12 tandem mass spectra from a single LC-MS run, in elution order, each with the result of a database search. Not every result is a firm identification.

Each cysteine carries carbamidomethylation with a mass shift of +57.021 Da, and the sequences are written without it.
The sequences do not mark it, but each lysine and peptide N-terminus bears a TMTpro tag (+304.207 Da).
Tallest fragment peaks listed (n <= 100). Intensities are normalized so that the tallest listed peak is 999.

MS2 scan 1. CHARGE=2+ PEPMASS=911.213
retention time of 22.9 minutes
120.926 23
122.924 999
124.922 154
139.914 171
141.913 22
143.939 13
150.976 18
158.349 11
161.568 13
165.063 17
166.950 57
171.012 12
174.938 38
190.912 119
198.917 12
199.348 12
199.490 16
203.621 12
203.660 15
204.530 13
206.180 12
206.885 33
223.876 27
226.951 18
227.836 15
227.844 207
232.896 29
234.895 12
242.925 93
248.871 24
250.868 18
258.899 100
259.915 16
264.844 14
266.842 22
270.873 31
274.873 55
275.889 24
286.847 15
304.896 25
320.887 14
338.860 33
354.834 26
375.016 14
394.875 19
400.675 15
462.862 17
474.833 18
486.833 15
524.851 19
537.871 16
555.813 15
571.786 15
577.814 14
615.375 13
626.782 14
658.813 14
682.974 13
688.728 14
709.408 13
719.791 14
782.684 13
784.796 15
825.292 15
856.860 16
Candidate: none found

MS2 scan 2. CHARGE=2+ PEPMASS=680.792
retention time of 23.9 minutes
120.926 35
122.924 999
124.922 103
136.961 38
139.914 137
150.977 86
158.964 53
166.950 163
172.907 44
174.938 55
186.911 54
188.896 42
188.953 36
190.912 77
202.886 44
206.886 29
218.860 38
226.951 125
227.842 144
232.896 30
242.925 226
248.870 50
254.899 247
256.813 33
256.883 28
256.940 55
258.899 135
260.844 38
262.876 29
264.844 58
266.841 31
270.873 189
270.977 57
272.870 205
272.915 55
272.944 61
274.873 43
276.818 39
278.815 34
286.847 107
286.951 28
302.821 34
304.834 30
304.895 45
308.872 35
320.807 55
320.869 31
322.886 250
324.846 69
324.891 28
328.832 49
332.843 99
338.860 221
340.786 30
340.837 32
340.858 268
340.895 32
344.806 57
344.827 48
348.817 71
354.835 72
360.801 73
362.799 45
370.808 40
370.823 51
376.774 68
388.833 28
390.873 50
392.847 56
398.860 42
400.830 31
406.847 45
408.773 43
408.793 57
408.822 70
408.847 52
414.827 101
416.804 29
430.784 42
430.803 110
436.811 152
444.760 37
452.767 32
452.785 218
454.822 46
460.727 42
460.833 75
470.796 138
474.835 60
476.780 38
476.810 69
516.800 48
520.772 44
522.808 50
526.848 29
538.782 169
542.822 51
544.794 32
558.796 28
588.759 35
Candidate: unassigned

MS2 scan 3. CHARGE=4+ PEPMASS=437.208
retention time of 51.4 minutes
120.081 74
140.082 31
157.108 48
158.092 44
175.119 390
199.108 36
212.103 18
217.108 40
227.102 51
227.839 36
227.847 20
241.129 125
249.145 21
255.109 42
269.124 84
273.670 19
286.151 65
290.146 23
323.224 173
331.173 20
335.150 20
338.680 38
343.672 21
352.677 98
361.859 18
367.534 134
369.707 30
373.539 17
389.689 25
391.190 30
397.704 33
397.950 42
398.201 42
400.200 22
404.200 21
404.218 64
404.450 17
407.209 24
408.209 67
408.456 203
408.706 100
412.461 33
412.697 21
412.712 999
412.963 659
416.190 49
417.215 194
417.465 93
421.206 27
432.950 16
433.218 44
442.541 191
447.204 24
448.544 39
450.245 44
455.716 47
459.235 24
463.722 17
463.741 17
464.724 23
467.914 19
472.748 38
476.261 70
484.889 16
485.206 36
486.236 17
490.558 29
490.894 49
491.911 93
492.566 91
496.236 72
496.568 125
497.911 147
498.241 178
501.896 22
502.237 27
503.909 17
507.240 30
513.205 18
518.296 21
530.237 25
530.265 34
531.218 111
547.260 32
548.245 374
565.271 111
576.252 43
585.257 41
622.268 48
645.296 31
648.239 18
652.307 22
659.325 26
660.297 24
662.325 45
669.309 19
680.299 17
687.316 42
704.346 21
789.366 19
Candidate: no reliable match

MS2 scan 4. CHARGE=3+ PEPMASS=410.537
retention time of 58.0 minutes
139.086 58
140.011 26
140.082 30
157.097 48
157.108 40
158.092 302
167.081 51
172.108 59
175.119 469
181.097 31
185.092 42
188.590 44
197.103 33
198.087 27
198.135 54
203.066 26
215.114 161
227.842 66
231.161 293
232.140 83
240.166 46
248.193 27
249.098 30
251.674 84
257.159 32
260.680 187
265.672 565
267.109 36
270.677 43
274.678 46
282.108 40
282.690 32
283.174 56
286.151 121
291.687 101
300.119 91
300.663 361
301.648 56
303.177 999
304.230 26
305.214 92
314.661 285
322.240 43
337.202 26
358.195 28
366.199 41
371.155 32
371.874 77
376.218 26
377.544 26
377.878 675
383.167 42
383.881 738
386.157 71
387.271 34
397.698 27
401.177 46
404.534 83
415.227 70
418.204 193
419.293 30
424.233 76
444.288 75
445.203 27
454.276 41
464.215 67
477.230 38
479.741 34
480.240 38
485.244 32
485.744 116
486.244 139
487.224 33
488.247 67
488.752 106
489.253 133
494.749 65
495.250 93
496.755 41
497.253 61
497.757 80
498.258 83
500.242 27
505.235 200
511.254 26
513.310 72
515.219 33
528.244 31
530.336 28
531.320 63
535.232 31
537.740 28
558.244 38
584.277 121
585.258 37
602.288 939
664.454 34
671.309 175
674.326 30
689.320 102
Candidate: RS[Phospho]PSDAGR (95%)
Calculated mass: 1228.5886 Da; Explained intensity: 59%; From protein: Neuron navigator 2 (NAV2, Q8IVL1); Protein's organism: Homo sapiens
What each peak is: 303.18 is y3, 602.29 is y6, 377.88 is precursor-H3PO4 3+, 265.67 is b2-H3PO4 2+, 175.12 is y1, 158.09 is y1-NH3, 231.16 is b1 2+, 314.66 is b2 2+, 505.24 is y5, 418.20 is y4, 671.31 is y7-H3PO4, 215.11 is y2-NH3, 584.28 is y6-H2O, 286.15 is y3-NH3, 305.21 is cleaved tag, 300.12 is internal PSD, 232.14 is y2, 404.53 is precursor-H2O 3+, 415.23 is b5-H3PO4 2+, 464.22 is b5 2+, 301.65 is y6 2+, 167.08 is internal PS-H2O, 157.10 is internal PS-CO, 401.18 is y4-NH3, 185.09 is internal PS, 282.11 is internal PSD-H2O, 157.11 is y1-H2O, 585.26 is y6-NH3, 487.22 is y5-H2O, 371.16 is internal PSDA, 528.24 is b7 2+, 530.34 is b2-H3PO4, 397.70 is b4-H2O 2+, 203.07 is internal SD

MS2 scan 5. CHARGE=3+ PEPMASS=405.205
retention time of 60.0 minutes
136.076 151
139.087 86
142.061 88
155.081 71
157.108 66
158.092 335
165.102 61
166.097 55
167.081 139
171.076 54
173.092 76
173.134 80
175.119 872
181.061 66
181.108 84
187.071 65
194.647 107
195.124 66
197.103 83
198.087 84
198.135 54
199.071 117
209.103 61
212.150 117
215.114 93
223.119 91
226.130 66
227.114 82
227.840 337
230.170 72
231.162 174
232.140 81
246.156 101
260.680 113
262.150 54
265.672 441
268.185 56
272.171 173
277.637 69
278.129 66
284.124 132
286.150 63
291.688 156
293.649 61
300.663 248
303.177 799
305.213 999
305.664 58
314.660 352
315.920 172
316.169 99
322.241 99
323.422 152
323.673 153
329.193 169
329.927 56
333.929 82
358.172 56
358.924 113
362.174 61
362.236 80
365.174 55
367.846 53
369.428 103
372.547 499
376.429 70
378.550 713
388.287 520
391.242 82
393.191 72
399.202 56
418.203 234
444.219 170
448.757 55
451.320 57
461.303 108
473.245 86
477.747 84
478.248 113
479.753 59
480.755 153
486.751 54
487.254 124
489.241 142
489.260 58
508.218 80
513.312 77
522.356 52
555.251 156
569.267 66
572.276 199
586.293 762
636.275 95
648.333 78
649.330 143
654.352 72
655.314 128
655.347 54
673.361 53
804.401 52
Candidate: unassigned

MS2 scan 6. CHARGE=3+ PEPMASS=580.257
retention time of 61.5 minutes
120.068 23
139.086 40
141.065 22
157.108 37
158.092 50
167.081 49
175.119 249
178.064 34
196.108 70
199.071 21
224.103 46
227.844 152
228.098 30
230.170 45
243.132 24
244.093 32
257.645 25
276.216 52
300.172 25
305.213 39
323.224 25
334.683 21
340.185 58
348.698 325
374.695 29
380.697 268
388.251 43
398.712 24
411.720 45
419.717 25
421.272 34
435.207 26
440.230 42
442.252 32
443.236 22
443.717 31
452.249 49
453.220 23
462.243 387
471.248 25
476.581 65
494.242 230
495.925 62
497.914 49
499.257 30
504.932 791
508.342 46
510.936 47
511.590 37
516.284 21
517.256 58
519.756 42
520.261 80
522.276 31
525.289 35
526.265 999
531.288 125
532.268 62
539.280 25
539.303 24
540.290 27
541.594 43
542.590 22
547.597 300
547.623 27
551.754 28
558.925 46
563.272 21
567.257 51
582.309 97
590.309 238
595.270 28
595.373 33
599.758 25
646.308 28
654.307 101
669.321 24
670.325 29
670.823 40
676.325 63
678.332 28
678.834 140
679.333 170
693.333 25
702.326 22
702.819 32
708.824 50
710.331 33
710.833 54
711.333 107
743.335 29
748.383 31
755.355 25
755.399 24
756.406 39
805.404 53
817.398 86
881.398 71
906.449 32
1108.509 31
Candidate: M[Oxidation]SDTGS[Phospho]PGM[Oxidation]QRR (80%)
What each peak is: 348.70 is y6-CH4SO 2+, 547.60 is precursor-H3PO4 3+, 380.70 is y6 2+, 175.12 is y1, 590.31 is b3-CH4SO, 494.24 is y9-H3PO4 2+, 654.31 is b3, 881.40 is b6-H3PO4, 158.09 is y1-NH3, 452.25 is b1, 558.93 is precursor-CH4SO 3+, 305.21 is cleaved tag, 157.11 is y1-H2O, 442.25 is y3-NH3, 748.38 is b5-CH4SO, 443.72 is y8-H3PO4 2+, 646.31 is y5-NH3, 551.75 is y10-H3PO4 2+, 595.27 is y11-H3PO4 2+, 539.28 is b2, 755.36 is b4

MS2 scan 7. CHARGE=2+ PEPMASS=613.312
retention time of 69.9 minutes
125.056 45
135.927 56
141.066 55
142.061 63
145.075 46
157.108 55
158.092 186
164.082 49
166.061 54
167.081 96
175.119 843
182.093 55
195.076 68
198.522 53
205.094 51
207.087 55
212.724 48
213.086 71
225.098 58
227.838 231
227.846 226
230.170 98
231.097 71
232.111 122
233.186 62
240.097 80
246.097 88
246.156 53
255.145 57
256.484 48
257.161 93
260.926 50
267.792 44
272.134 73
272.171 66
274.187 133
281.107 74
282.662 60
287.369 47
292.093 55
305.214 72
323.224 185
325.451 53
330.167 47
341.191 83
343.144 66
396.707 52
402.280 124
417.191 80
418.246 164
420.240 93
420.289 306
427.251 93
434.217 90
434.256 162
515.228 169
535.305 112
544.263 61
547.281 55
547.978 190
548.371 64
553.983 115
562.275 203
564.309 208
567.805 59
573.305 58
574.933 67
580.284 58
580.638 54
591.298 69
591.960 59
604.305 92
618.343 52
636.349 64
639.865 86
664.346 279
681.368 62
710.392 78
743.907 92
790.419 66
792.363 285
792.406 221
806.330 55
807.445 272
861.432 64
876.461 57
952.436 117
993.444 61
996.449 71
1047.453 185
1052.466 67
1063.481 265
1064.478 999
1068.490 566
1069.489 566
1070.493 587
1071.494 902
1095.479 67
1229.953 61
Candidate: ETEQCVR (90%)
Calculated mass: 1224.6093 Da; Explained intensity: 23%; From protein: Flap endonuclease GEN homolog 1 (GEN1, Q17RS7); Protein's organism: Homo sapiens
What each peak is: 175.12 is y1, 792.36 is y6, 664.35 is b3, 792.41 is b4, 562.28 is y4, 158.09 is y1-NH3, 434.26 is b1, 274.19 is y2, 952.44 is b5, 535.31 is b2, 257.16 is y2-NH3, 604.31 is precursor-H2O 2+, 434.22 is y3, 417.19 is y3-NH3, 305.21 is cleaved tag, 636.35 is a3, 544.26 is y4-H2O, 157.11 is y1-H2O

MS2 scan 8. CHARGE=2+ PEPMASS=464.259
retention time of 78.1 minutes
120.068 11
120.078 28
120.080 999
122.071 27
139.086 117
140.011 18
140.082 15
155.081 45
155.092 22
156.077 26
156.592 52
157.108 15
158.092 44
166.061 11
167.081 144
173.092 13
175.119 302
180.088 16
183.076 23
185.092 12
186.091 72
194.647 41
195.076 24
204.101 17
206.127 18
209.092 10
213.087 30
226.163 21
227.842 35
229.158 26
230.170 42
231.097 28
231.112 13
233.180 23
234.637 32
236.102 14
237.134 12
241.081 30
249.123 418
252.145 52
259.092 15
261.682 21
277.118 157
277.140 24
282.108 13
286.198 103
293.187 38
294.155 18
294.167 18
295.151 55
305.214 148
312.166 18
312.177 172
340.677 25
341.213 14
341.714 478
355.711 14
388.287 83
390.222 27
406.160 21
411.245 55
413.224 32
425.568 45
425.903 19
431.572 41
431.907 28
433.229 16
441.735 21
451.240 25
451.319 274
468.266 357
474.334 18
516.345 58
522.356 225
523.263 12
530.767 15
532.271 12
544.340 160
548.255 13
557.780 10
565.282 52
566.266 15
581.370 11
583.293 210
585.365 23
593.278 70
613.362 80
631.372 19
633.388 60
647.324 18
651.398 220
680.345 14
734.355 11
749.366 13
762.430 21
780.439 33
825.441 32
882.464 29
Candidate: no confident match

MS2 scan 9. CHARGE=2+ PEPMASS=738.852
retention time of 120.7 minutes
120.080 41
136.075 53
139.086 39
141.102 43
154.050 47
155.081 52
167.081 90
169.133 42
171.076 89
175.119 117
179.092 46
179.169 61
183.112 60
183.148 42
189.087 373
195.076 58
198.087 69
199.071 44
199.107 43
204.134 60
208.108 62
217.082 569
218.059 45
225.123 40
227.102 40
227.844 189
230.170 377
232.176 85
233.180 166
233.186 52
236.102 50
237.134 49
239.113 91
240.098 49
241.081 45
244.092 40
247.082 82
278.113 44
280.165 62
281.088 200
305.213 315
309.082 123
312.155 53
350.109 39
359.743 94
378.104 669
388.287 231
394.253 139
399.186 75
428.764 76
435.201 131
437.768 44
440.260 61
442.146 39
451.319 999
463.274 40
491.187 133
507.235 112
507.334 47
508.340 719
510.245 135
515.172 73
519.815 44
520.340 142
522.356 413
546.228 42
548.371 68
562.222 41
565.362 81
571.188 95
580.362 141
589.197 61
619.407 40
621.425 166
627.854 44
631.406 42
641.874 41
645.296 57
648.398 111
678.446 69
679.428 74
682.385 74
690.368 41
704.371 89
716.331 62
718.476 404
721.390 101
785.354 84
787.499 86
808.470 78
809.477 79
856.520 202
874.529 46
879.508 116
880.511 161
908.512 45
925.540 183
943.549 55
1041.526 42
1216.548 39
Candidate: unidentified

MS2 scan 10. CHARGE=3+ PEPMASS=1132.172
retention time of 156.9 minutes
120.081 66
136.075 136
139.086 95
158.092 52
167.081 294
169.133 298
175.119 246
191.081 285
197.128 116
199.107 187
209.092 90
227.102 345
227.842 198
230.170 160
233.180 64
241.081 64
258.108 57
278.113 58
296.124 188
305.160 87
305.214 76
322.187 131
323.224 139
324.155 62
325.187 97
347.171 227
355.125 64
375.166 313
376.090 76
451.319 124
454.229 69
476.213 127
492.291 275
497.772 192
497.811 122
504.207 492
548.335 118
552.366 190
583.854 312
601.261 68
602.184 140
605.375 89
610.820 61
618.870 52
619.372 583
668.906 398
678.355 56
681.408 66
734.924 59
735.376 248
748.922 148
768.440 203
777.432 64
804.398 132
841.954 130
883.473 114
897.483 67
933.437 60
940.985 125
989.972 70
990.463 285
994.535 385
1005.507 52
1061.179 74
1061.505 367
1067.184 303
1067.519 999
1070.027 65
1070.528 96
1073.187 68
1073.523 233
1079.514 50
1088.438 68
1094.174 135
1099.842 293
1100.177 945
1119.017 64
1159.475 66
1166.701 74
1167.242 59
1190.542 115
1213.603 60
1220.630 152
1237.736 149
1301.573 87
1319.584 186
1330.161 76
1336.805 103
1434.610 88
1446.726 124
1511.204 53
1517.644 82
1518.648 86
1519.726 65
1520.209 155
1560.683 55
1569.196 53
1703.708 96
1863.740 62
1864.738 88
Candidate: no peptide assigned

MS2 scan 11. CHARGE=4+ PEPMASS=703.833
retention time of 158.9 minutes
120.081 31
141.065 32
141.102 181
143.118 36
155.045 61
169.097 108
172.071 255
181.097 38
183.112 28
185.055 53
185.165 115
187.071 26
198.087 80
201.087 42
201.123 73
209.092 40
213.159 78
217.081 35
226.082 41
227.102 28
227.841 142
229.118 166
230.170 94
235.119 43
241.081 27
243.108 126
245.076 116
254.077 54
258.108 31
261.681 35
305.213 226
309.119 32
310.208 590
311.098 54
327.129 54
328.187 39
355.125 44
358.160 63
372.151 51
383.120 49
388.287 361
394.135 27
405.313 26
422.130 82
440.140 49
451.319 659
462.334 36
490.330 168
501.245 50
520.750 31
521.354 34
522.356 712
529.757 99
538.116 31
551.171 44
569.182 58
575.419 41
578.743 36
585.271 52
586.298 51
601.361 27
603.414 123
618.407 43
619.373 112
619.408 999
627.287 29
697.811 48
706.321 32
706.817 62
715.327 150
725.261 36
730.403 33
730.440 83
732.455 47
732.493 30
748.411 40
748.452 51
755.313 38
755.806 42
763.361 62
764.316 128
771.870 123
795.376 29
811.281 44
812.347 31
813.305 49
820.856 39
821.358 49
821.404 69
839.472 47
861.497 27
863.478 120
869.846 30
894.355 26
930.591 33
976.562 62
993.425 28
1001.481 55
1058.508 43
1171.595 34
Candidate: not identified

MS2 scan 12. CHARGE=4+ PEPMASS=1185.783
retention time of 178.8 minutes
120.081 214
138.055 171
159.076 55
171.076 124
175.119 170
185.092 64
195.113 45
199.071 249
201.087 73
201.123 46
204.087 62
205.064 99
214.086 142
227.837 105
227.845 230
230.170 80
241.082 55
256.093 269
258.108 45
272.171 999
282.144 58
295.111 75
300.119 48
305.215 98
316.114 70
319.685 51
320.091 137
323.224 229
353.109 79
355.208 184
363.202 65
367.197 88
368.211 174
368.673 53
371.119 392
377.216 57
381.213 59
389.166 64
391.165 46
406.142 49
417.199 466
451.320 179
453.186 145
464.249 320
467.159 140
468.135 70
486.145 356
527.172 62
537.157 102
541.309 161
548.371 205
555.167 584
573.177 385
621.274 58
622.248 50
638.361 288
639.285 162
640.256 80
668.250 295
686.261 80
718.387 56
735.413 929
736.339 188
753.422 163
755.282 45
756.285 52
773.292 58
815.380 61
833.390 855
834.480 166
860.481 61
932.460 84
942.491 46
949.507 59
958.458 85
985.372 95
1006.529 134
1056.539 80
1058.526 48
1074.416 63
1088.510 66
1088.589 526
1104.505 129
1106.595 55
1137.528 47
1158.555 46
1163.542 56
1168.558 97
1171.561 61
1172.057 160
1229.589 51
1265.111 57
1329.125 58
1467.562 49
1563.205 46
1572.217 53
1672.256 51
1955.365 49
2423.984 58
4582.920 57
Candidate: no peptide assigned

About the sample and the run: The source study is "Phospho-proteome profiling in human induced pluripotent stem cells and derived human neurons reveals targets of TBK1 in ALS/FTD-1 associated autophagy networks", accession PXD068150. Sample organism: Homo sapiens. Cell pellets lysed in guanidine HCl, reduced, alkylated, LysC/trypsin digested, TMTpro 18-plex labelled and pooled; TiO2 phosphopeptide enrichment with flow-through kept; high-pH reversed-phase fractionation; Orbitrap LC-MS/MS with HCD MS2. Recorded for this sample: method: TMTpro 18-plex, Orbitrap HCD MS2. The digestion used trypsin. Dissociation method: HCD.